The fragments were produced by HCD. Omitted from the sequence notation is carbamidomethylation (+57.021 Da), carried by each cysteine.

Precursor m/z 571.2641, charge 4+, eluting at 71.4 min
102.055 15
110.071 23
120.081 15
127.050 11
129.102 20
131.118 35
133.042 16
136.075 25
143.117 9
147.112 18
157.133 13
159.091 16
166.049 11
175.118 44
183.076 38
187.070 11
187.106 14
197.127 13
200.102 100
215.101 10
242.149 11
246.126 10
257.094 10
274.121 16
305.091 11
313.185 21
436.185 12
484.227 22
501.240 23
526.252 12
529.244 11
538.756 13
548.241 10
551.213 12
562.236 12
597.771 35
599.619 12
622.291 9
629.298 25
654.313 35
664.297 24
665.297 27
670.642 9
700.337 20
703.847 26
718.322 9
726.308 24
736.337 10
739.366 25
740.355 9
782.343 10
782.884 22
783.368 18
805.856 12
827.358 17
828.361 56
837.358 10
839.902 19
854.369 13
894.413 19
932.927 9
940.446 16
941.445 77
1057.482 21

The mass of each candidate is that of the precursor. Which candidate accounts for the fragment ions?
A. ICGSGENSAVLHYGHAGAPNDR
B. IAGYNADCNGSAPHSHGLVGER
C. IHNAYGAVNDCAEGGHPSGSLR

It is A, ICGSGENSAVLHYGHAGAPNDR.

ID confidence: 99%
Assigned peaks: 200.10 [int. AGA]; 175.12 [y(1)]; 654.31 [y(12)^2+]; 597.77 [y(11)^2+]; 703.85 [y(13)^2+]; 739.37 [y(14)^2+]; 136.08 [Imm-Y]; 629.30 [y(6)]; 501.24 [y(4)]; 110.07 [Imm-H]; 782.88 [y(15)^2+]; 1057.48 [y(10)]; 700.34 [y(7)]; 894.41 [y(9)]; 839.90 [y(16)^2+]; 133.04 [Imm-C(cam)]; 274.12 [b(2)]; 102.06 [Imm-E]; 529.24 [y(10)^2+]; 305.09 [int. CGS]; 246.13 [a(2)]; 622.29 [y(18)^3+]; 932.93 [y(18)^2+]